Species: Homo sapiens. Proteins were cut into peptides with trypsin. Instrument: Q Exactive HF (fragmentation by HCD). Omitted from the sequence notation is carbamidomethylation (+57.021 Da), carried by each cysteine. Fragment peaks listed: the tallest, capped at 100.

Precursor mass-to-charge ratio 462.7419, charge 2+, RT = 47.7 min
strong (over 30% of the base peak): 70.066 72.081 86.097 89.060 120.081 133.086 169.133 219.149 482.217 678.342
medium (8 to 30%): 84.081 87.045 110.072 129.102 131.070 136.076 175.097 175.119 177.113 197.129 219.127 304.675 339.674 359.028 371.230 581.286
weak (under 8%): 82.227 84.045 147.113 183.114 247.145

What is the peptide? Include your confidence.
VFPVFCR
Confidence: probable, 95%

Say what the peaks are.
70.066 imm P, 72.081 imm V, 120.081 imm F, 169.133 internal PV-28, 175.119 y1, 197.129 internal PV, 219.149 a2, 247.145 b2, 339.674 y5^2, 482.217 y3, 581.286 y4, 678.342 y5

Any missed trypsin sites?
The peptide contains none.

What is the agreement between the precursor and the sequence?
Theoretical m/z = 462.7416, thus error = +0.5 ppm.

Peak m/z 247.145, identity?
What appears at m/z 247.145 is b2, namely the first 2 residues (VF), charge 1+.

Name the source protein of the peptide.
Zinc finger MYND domain-containing protein 10 (ZMYND10, O75800), residues 85 to 91.